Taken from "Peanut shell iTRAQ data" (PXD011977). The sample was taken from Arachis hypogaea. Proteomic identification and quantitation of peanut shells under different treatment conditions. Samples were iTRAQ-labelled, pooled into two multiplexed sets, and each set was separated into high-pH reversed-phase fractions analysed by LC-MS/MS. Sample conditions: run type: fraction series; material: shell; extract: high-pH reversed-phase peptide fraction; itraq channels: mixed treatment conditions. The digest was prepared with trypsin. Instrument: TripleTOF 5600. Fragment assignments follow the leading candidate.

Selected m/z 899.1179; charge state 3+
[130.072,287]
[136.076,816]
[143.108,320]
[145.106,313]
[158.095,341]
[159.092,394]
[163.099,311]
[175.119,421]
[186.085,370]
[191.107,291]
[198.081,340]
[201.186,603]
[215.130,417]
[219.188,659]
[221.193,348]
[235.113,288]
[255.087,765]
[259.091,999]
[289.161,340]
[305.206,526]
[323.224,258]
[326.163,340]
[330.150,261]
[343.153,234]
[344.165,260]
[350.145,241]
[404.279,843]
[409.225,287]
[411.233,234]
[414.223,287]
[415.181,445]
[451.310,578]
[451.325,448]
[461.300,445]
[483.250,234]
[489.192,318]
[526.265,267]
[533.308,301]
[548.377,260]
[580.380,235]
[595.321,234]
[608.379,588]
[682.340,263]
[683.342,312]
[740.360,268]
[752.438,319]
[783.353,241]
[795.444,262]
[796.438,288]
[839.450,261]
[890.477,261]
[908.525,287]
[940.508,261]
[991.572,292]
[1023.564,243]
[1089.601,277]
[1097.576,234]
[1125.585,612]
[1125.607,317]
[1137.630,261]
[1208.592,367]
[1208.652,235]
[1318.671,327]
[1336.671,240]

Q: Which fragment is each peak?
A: 175.12 y1 +R; 409.23 y3 +SF; 682.34 y5 +SW; 1208.59 y10; 1336.67 y11 +Q; 404.28 b1 +(itraq8)-V; 461.30 b2 +G; 608.38 b3 +F; 752.44 b5 +SG; 839.45 b6 +S; 940.51 b7 +T; 1125.59 b9 +GQ; 158.10 y1-NH3; 890.48 y7-H2O; 1318.67 y11-H2O; 580.38 a3; 136.08 imm Y; 159.09 imm W

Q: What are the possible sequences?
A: (itraq8)-VGFSGSTGQYAQANDILSWSFR, 99%